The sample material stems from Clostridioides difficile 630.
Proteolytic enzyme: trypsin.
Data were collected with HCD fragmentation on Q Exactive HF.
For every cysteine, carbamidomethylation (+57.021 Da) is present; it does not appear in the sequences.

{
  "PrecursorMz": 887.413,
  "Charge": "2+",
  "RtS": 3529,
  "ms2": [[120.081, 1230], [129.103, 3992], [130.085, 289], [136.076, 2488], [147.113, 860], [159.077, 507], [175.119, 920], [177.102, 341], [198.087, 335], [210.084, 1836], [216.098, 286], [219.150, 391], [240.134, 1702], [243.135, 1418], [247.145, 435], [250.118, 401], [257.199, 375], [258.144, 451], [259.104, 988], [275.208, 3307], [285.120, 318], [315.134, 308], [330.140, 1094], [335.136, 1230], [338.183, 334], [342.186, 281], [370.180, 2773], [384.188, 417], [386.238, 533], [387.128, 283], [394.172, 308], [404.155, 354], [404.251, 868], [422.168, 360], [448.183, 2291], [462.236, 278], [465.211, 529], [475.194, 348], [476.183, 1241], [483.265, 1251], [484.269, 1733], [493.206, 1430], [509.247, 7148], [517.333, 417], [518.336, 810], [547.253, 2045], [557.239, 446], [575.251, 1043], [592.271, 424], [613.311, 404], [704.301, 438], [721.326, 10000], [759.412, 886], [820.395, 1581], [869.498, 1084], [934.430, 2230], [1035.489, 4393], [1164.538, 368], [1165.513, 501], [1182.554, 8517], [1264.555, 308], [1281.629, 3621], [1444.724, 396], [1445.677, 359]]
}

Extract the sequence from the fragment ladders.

The precursor m/z of 887.413 at charge 2+ translates to a neutral mass of 1772.811 Da.

The y ladder begins at 19.018 (water plus a proton) and is read from the C-terminus:
y1 175.119: +156.101 = R
y2 338.183: +163.064 = Y
y4 509.247: +171.064 = maybe G + N; order not shown
y6 721.326: +212.079 = maybe D + P; order not shown
y7 820.395: +99.069 = V
y8 934.430: +114.035 = N
y9 1035.489: +101.059 = T
y10 1182.554: +147.065 = F
y11 1281.629: +99.075 = V
Final y -> MH+: 492.19 = a gap of unknown composition

b series, reading in from the N-terminus, initial value a proton (1.007):
b2 159.077: +158.070 = maybe A + S, or G + T; order not shown
b3 216.098: +57.021 = G
b4 330.140: +114.042 = N
b5 493.206: +163.066 = Y
b6 592.271: +99.065 = V

Combined: [gap 158.070]GNYVFTNV[gap 212.079][gap 171.064]YR. These steps give only the mass of each gap.

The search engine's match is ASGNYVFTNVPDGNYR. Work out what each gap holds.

The gap of 158.070 is AS, calculated 158.069.
The gap of 212.079 is PD, calculated 212.080.
The gap of 171.064 is GN, calculated 171.064.
Calculated mass 1772.812 Da; observed 1772.811 Da.

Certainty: almost certain, 99%
Marked peaks: imm(F) = 120.081, imm(Y) = 136.076, b2+ = 159.077, y1+ = 175.119, b3-H2O+ = 198.087, b3+ = 216.098, VF-CO internal = 219.150, VF internal = 247.145, SGN internal = 259.104, b4+ = 330.140, GNY internal = 335.136, y2+ = 338.183, SGNY internal = 422.168, VFTN internal = 462.236, a5+ = 465.211, b5-H2O+ = 475.194, b5-NH3+ = 476.183, b5+ = 493.206, y4+ = 509.247, b6-NH3+ = 575.251, b6+ = 592.271, y6-NH3+ = 704.301, y6+ = 721.326, y7+ = 820.395, y8+ = 934.430, y9+ = 1035.489, y10-H2O+ = 1164.538, y10-NH3+ = 1165.513, y10+ = 1182.554, y11+ = 1281.629